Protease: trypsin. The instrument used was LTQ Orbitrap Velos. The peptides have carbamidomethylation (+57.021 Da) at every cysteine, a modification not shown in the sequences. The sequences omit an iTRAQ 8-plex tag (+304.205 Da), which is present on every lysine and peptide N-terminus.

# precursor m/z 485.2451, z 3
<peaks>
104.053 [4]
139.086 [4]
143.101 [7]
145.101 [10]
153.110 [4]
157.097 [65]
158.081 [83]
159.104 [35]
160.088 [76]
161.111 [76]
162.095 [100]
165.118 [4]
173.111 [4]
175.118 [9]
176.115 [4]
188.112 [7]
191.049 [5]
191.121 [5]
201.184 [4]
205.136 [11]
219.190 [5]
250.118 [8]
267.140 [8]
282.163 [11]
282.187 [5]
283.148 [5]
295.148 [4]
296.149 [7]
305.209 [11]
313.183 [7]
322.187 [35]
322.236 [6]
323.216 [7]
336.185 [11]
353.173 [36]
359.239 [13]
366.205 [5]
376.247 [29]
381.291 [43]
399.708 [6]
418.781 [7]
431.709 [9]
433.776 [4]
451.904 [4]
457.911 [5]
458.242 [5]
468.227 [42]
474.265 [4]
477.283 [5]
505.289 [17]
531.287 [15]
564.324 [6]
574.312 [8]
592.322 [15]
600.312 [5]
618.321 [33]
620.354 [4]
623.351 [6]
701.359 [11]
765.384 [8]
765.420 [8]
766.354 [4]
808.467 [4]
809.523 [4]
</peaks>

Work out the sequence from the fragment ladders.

The neutral mass is 1452.713 Da for the 3+ precursor at m/z 485.2451.

y series, reading in from the C-terminus, initial value water plus a proton (19.018):
y1 175.118: +156.100 = R
y3 359.239: +184.121 = a gap consistent with A + L/I
y4 474.265: +115.026 = D
y5 531.287: +57.022 = G
y6 618.321: +87.034 = S
Spacing between the final y ion and MH+: 835.40 = a gap of unknown composition

b ions: N-terminus first, starting mass one proton (1.007):
b1 376.247: +375.240 = A with the terminal +304.21
b2 505.289: +129.042 = E
b3 592.322: +87.033 = S

From b 592.322, y 618.321 and the neutral mass: 244.09 = a gap consistent with D + E, or M(+15.99) + P

Reading, N- to C-terminus: AES<244.09>SGD<184.121>R (unresolved stretches are given as masses).

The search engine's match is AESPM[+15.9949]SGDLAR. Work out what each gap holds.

The gap of 244.09 is PM[+15.9949], calculated 244.088.
The gap of 184.121 is LA, calculated 184.121.
Its calculated mass is 1452.719 Da, and the precursor gives 1452.713.

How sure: 0.99
Fragment matches: 104.05 -> immonium M | 175.12 -> y1 | 305.21 -> intact tag | 359.24 -> y3 | 376.25 -> b1 | 399.71 -> y8-64^2 | 431.71 -> y8^2 | 474.27 -> y4 | 505.29 -> b2 | 531.29 -> y5 | 564.32 -> a3 | 574.31 -> b3-18 | 592.32 -> b3 | 600.31 -> y6-18 | 618.32 -> y6 | 701.36 -> y7-64